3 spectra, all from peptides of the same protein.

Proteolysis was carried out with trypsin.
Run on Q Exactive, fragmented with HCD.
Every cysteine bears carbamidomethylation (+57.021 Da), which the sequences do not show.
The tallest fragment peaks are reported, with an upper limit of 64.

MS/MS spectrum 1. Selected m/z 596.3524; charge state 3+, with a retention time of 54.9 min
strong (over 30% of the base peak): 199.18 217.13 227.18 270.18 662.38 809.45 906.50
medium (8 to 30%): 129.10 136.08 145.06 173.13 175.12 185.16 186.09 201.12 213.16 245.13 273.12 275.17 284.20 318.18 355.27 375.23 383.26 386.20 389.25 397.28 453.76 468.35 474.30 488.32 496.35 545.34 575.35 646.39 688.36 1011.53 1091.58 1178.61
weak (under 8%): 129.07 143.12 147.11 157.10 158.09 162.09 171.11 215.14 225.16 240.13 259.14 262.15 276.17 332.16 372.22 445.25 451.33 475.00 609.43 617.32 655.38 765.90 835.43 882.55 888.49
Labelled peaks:
- 906.50: y8
- 662.38: y6
- 199.18: a2
- 227.18: b2
- 217.13: internal-PF-CO
- 809.45: y7
- 270.18: internal-LGV
- 175.12: y1
- 575.35: y5
- 383.26: internal-LLGV
- 201.12: internal-LS
- 453.76: y8++
- 389.25: y3
- 496.35: b5
- 173.13: internal-LS-CO
- 129.10: internal-GV-CO
- 468.35: a5
- 245.13: internal-PF
- 1178.61: y11
- 488.32: y4
- 185.16: internal-VL-CO
- 397.28: b4
- 273.12: internal-SGQ
- 213.16: internal-VL
- 386.20: internal-LSGQ
- 284.20: internal-LLG
- 186.09: internal-GQ
- 1091.58: y10
- 145.06: internal-SG
- 276.17: y2
- 259.14: y2-NH3
- 888.49: y8-H2O
- 372.22: y3-NH3
- 332.16: internal-PFS
- 609.43: b6
- 143.12: internal-LG-CO
- 171.11: internal-LG
- 157.10: internal-GV
- 215.14: internal-LT
- 158.09: y1-NH3
Ranking: {"LLLGVLSGQPFSSVLTR": "confident, 99%"}

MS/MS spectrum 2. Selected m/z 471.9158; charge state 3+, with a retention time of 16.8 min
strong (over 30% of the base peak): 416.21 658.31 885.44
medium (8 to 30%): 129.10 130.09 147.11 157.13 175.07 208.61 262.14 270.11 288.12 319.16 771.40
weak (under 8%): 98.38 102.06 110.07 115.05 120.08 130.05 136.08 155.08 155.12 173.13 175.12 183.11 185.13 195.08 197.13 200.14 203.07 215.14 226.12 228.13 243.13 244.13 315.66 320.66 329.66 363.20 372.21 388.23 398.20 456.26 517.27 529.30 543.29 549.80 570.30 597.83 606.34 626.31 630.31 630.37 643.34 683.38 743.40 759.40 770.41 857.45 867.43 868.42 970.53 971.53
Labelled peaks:
- 416.21: y4
- 885.44: b8
- 658.31: b6
- 319.16: y3
- 270.11: internal-PGD
- 129.10: y1-H2O
- 147.11: y1
- 208.61: y4++
- 175.07: a2
- 262.14: y2
- 771.40: b7
- 130.09: y1-NH3
- 398.20: y4-H2O
- 529.30: y5
- 228.13: internal-IN
- 643.34: y6
- 200.14: internal-IN-CO
- 857.45: a8
- 203.07: b2
- 606.34: y11++
- 867.43: b8-H2O
- 597.83: y11-NH3++
- 155.08: internal-PG
- 868.42: b8-NH3
- 244.13: y2-H2O
- 329.66: b6++
- 102.06: Imm-E
- 215.14: internal-EI-CO
- 626.31: y6-NH3
- 243.13: internal-EI
- 743.40: a7
- 320.66: b6-H2O++
- 456.26: internal-LRGE
- 549.80: y10++
Ranking: {"DSLRGEINIPGDK": "confident, 99%"}

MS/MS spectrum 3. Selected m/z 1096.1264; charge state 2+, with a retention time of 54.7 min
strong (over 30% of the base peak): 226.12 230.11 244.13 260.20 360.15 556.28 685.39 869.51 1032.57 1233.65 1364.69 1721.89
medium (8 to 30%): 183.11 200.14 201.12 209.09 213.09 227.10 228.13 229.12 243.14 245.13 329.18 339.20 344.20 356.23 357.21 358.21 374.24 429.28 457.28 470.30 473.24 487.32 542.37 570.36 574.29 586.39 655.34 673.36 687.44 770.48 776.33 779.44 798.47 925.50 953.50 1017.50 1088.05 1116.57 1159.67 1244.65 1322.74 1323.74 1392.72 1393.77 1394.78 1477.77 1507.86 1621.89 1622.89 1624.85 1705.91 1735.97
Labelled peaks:
- 1032.57: b9
- 685.39: b6
- 260.20: y2
- 360.15: internal-PDF
- 869.51: b8
- 358.21: b3
- 1159.67: y10
- 798.47: b7
- 329.18: internal-TQV
- 487.32: y4
- 374.24: y3
- 570.36: b5
- 473.24: internal-PDFI
- 687.44: y6
- 1394.78: y12 iso1
- 1393.77: y12
- 429.28: a4
- 1323.74: y11 iso1
- 457.28: b4
- 1322.74: y11
- 574.29: internal-PDFIT
- 673.36: internal-PDFITV
- 1244.65: b11
- 542.37: a5
- 586.39: y5
- 1622.89: y14 iso1
- 357.21: y3-NH3
- 356.23: y3-H2O
- 1621.89: y14
- 770.48: a7
- 470.30: y4-NH3
Ranking: {"KTQVLDIAYPDFITVLNKL": "confident, 99%"}
Probable second peptide in the scan: EVDKPFLMPIEDVFSITGR/2 at m/z 1097.07, with b2 229.12, y7 779.44, y11 1233.65, y12 1364.69, y13 1477.77, y14 1624.85, y15 1721.89

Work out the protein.
3-phosphoshikimate 1-carboxyvinyltransferase (aroA, A3DGD9, Acetivibrio thermocellus).

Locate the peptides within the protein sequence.
DSLRGEINIPGDK (7-19), LLLGVLSGQPFSSVLTR (96-112), KTQVLDIAYPDFITVLNKL (405-423).

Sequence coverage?
The peptides cover 49 of the 423 residues, i.e. 12%.